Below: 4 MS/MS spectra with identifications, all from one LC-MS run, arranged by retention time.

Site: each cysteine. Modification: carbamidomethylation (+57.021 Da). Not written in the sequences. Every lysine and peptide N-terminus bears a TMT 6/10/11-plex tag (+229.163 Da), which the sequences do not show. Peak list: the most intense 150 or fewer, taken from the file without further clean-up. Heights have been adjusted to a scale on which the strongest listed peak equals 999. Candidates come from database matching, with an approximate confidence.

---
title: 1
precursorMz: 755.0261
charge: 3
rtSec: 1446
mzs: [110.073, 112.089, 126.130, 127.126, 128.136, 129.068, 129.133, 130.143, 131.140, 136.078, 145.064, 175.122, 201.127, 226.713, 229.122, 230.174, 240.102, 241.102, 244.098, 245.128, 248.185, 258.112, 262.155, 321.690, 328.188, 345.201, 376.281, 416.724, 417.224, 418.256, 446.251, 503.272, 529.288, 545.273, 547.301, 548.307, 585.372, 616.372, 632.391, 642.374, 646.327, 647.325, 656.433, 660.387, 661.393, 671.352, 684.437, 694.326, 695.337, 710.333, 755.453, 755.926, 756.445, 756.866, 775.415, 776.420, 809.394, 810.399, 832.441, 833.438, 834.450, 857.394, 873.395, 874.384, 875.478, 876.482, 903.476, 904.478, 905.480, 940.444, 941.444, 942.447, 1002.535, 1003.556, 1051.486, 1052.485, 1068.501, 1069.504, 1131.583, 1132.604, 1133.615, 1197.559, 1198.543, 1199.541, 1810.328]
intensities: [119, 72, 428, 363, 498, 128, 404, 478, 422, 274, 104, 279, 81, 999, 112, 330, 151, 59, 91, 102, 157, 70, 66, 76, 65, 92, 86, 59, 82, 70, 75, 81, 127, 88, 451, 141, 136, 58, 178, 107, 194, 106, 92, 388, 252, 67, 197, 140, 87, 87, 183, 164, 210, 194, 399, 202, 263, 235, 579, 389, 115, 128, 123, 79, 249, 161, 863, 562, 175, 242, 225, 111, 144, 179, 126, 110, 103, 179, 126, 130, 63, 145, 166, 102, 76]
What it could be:
  DTTLN[Deamidated]GAVEQM[Oxidation]YTEMASR, 85%
  DTTLN[Deamidated]GAVEQMYTEM[Oxidation]ASR, 15%
Mods: deamidation on N5 and oxidation on M11; Explained intensity: 67%
Labelled peaks for the first candidate:
903.476  b7
832.441  b6
904.478  b7+i
128.136  reporter ion
130.143  reporter ion
547.301  b3
126.130  reporter ion
131.140  reporter ion
129.133  reporter ion
775.415  b5
833.438  b6+i
660.387  b4
127.126  reporter ion
230.174  tag ion
175.122  y1
136.078  immonium Y
661.393  b4+i
875.478  a7
940.444  y8-CH4SO
941.444  y8-CH4SO+i
776.420  b5+i
632.391  a4
905.480  b7+2i
876.482  a7+i
240.102  internal EQ-H2O
548.307  b3+i
694.326  y6
1132.604  b9+i
129.068  internal GA
857.394  y7
529.288  b3-H2O
1131.583  b9
834.450  b6+2i
229.122  internal LN[Deamidated]
942.447  y8-CH4SO+2i
642.374  b4-H2O
1068.501  y9-CH4SO
245.128  y2-NH3
345.201  b1
244.098  internal N[Deamidated]GA
695.337  y6+i
201.127  internal LN[Deamidated]-CO
446.251  b2
112.089  immonium R-NH3
418.256  a2
258.112  internal EQ
262.155  y2
1133.615  b9+2i
241.102  internal EQ-H2O+i

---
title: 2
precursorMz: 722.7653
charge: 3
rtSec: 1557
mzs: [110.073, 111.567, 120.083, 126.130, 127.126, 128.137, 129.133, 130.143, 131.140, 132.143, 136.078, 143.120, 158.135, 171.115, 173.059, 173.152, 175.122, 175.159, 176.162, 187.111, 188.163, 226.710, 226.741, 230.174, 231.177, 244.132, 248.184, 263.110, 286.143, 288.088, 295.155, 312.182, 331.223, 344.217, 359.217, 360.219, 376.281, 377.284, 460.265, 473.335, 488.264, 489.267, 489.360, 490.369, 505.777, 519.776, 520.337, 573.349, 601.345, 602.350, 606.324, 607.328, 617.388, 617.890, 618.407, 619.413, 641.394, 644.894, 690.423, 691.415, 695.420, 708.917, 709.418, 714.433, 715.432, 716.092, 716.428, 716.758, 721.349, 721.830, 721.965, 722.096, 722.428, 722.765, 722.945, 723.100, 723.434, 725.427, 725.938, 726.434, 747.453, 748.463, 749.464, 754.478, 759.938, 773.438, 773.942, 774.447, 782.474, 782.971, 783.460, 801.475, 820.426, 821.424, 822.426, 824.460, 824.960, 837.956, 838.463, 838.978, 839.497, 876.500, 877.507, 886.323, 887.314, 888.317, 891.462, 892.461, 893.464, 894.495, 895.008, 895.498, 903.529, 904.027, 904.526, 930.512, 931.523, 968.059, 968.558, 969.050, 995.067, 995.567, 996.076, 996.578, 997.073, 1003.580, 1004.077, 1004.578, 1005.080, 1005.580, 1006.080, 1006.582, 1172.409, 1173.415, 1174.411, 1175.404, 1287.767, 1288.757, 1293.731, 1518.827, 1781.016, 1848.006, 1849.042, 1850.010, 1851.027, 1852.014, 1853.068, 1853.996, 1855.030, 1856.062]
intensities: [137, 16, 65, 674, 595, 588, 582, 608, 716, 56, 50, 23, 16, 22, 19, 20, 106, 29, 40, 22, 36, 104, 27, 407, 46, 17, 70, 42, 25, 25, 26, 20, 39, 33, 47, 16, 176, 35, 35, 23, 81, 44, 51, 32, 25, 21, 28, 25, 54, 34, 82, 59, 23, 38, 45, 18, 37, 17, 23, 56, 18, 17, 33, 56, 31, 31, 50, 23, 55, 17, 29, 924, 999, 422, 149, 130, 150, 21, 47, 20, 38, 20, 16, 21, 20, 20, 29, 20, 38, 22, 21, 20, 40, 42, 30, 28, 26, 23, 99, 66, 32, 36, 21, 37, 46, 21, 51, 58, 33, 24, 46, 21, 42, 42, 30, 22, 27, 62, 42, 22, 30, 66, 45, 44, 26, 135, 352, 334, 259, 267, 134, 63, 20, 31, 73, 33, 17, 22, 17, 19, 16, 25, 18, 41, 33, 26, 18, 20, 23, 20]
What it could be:
  EELLSEKEEEIK isolated at M+3, 99%
Mods: only the fixed ones; Explained intensity: 45%
Labelled peaks:
131.140  reporter ion
126.130  reporter ion
130.143  reporter ion
127.126  reporter ion
128.137  reporter ion
129.133  reporter ion
230.174  tag ion
376.281  y1
838.463  b10²⁺+i
488.264  b2
838.978  b10²⁺+2i
714.433  b4
132.143  reporter ion+i
601.345  b3
489.360  y2
716.428  y8-H2O²⁺
359.217  b1
725.938  y8²⁺+i
895.008  b11²⁺+i
231.177  tag ion+i
618.407  y3
489.267  b2+i
331.223  a1
617.890  y6²⁺+i
747.453  y4
876.500  y5
377.284  y1+i
460.265  a2
602.350  y11³⁺
709.418  b8²⁺+i
490.369  y2+i
716.092  precursor-NH3³⁺
715.432  b4+i
773.942  b9²⁺+i
931.523  b6+i
573.349  a3
894.495  b11²⁺
617.388  y6²⁺
837.956  b10²⁺
930.512  b6
1288.757  b7+i
725.427  y8²⁺
895.498  b11²⁺+2i
877.507  y5+i
783.460  b5-H2O
748.463  y4+i
726.434  y8²⁺+2i
801.475  b5
773.438  b9²⁺
774.447  b9²⁺+2i
619.413  y3+i
708.917  b8²⁺
1287.767  b7
749.464  y4+2i
360.219  b1+i

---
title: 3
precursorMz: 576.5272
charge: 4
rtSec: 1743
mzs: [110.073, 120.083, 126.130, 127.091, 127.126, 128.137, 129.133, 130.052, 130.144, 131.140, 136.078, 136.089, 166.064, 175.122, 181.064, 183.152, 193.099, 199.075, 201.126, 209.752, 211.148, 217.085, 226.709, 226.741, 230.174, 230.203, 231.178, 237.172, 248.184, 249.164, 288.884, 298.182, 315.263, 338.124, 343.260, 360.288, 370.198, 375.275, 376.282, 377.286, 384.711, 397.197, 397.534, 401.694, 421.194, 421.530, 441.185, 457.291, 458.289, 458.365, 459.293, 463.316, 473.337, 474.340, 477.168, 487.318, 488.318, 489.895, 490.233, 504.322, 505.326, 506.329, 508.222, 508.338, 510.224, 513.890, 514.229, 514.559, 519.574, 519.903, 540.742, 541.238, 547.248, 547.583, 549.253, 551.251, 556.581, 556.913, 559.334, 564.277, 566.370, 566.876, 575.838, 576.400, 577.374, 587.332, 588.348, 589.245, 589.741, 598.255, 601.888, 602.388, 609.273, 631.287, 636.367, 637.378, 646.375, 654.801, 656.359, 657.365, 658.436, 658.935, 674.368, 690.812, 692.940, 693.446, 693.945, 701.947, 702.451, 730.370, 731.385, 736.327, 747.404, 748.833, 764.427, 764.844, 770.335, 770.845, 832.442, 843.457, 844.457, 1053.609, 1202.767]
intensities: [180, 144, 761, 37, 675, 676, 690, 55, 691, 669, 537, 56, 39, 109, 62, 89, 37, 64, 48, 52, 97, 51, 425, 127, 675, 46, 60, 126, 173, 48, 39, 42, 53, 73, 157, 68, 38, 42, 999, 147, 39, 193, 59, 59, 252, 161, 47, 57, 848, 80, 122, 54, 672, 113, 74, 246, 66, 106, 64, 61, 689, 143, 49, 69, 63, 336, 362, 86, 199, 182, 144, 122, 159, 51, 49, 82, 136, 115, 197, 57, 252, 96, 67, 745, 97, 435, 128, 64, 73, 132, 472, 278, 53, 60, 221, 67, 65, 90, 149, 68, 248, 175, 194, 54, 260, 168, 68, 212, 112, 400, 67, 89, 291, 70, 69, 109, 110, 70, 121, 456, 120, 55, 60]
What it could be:
  LDESTGYIDYDQMEK plus a calcium ion in place of two protons (+37.947 Da), site not determined, 90%
Labelled peaks:
376.282  y1
458.289  b2
126.130  reporter ion
130.144  reporter ion
129.133  reporter ion
505.326  y2
128.137  reporter ion
127.126  reporter ion
230.174  tag ion
131.140  reporter ion
136.078  immonium Y
587.332  b3
747.404  y4-NH3
487.318  y2-H2O
636.367  y3
559.334  a3
674.368  b4
343.260  b1
656.359  b4-H2O
377.286  y1+i
540.742  y6²⁺
506.329  y2+i
598.255  y7²⁺
459.293  b2+i
541.238  y6²⁺+i
832.442  b6
764.844  y10²⁺
654.801  y8²⁺
736.327  y9²⁺
589.741  y7-NH3²⁺
764.427  y4
657.365  b4-H2O+i
637.378  y3+i
488.318  y2-H2O+i
646.375  a4
589.245  y7-H2O²⁺
231.178  tag ion+i
315.263  a1

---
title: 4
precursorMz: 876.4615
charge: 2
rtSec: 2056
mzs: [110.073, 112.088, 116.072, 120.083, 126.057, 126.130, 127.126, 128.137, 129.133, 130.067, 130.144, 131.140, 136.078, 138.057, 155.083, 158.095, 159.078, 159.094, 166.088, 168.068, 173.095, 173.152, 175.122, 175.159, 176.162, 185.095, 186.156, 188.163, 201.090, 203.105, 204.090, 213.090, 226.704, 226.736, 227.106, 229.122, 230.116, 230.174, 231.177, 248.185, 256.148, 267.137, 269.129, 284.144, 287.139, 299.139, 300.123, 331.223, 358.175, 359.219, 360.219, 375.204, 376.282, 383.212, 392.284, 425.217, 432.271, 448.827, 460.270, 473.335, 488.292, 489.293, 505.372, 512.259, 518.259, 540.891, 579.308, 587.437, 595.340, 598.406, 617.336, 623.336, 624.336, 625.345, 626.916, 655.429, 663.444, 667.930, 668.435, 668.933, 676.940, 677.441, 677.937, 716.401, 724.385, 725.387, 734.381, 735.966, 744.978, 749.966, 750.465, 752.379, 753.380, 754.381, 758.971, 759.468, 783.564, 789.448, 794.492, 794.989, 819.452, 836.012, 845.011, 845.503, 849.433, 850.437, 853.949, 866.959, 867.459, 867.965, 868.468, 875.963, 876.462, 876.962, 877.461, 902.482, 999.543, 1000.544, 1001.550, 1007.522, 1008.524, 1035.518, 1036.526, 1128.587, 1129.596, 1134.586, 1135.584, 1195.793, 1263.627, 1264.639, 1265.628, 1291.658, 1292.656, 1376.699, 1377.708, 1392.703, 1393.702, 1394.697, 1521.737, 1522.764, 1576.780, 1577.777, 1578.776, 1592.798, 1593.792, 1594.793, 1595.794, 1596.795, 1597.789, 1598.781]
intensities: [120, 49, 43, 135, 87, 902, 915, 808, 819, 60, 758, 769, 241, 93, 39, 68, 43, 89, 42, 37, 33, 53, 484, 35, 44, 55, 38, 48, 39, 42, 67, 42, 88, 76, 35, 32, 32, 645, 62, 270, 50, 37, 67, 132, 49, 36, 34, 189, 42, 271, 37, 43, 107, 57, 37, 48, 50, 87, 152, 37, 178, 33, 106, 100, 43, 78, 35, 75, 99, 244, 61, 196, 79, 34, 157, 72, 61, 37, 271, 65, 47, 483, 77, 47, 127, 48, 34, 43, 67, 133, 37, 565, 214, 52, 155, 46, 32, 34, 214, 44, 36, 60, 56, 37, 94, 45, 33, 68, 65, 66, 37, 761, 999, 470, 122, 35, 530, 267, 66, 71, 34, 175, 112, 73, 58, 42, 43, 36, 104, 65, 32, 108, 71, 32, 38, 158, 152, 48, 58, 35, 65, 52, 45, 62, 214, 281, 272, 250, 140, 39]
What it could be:
  ETYEPWVELAER isolated at M+1, 99%
Mods: only the fixed ones; Explained intensity: 68%
Labelled peaks:
876.462  precursor²⁺+i
127.126  reporter ion
126.130  reporter ion
129.133  reporter ion
128.137  reporter ion
131.140  reporter ion
875.963  precursor²⁺
130.144  reporter ion
230.174  tag ion
752.379  b4
999.543  y8
175.122  y1
876.962  precursor²⁺+2i
359.219  b1
1000.544  y8+i
136.078  immonium Y
753.380  b4+i
623.336  b3
331.223  a1
488.292  y4
1035.518  b6
1392.703  y11
460.270  b2
1393.702  y11+i
724.385  a4
877.461  precursor²⁺+3i
1036.526  b6+i
1291.658  y10
1263.627  b8
512.259  internal EPWV
595.340  a3
849.433  b5
159.094  immonium W
624.336  b3+i
1128.587  y9
1007.522  a6
1292.656  y10+i
866.959  precursor-H2O²⁺
158.095  y1-NH3
1001.550  y8+2i
867.965  precursor-H2O²⁺+2i
1264.639  b8+i
1576.780  b11
867.459  precursor-H2O²⁺+i
231.177  tag ion+i
617.336  y5
1129.596  y9+i
383.212  internal PWV
754.381  b4+2i
1577.777  b11+i
432.271  a2
112.088  immonium R-NH3
287.139  y2-NH3
1394.697  y11+2i
725.387  a4+i
716.401  y6
850.437  b5+i
1578.776  b11+2i
1135.584  b7+i
375.204  y3
358.175  y3-NH3
1134.586  b7
1377.708  b9+i
868.468  precursor-H2O²⁺+3i
360.219  b1+i
902.482  y7
1008.524  a6+i
625.345  internal PWVEL
489.293  y4+i
1265.628  b8+2i
1376.699  b9

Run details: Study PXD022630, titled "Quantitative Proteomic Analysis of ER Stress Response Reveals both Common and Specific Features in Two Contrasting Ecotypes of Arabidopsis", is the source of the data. The sample was sourced from Arabidopsis thaliana. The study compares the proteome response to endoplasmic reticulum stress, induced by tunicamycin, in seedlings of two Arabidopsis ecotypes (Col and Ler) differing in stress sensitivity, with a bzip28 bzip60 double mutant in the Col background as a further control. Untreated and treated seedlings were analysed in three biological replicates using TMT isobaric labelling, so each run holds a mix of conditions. The peptides come from proteins digested with trypsin. Fragmentation by HCD; spectra measured on Q Exactive.